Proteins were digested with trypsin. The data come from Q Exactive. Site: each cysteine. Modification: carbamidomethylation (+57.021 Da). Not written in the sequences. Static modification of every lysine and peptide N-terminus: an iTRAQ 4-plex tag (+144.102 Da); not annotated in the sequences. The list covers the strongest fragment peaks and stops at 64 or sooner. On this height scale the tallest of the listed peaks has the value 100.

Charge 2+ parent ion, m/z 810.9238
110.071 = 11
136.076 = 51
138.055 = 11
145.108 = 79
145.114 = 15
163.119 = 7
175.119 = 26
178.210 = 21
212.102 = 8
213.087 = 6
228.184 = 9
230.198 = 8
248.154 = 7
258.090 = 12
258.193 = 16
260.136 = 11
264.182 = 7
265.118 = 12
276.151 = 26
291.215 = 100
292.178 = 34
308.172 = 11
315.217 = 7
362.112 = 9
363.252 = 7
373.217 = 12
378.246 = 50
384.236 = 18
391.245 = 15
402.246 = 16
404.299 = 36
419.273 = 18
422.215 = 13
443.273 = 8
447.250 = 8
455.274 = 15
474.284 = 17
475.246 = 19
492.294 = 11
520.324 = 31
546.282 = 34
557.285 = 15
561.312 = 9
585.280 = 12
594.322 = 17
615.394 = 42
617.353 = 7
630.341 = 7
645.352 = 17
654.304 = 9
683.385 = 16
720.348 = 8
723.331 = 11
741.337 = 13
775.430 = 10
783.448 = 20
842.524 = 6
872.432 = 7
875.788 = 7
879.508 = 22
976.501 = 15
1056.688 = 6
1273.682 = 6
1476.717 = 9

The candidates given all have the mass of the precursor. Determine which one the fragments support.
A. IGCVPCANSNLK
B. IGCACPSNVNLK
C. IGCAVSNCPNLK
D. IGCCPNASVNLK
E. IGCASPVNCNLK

The peptide is IGCAVSNCPNLK (C).

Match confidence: 99%
What each peak is: [(291.215, "y1"), (145.108, "whole tag"), (615.394, "y4"), (404.299, "y2"), (546.282, "b4"), (475.246, "b3"), (645.352, "b5"), (258.193, "b1"), (976.501, "y7"), (775.430, "y5"), (362.112, "int SNC"), (447.250, "a3"), (230.198, "a1"), (617.353, "a5"), (315.217, "b2")]